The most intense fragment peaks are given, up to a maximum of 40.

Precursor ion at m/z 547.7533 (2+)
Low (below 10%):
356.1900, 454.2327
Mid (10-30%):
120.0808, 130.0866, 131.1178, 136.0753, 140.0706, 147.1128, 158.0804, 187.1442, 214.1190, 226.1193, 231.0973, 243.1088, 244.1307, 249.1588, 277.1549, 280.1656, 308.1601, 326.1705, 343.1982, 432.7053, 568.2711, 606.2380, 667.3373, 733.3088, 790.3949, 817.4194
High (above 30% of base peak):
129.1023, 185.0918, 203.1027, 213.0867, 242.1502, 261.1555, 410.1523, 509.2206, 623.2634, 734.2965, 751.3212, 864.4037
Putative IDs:
1) ETLQNVC[+45.9877]NK	99%
PTMs: methylthio (MMTS) blocking on C7
Chemical formula: C43H75N13O16S2
Calculated monoisotopic mass: 1093.4896 Da
Error: +2.2 ppm
Explained intensity: 75%
Bonds covered: 7 of 8
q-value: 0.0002
Labelled peaks: [(129.10, "y1-H2O"), (130.09, "y1-NH3"), (147.11, "y1"), (203.10, "a2"), (213.09, "b2-H2O"), (214.12, "NV internal"), (231.10, "b2"), (242.15, "LQ internal"), (243.11, "QN internal"), (244.13, "y2-NH3"), (261.16, "y2"), (326.17, "b3-H2O"), (343.20, "TLQ internal"), (356.19, "LQN internal"), (410.15, "y3"), (432.71, "y7++"), (454.23, "b4-H2O"), (509.22, "y4"), (568.27, "b5-H2O"), (606.24, "y5-NH3"), (623.26, "y5"), (667.34, "b6-H2O"), (734.30, "y6-NH3"), (751.32, "y6"), (864.40, "y7")]

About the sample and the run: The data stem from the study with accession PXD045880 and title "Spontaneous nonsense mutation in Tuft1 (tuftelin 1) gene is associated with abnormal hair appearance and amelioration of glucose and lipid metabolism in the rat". Biological source: Rattus norvegicus. Sample conditions: strain: BXH6 recombinant inbred; material: liver; genotype: Tuft1 nonsense mutant. Enzymatic digestion was performed using trypsin. The instrument in this experiment was Orbitrap Exploris 480; ions were fragmented by HCD.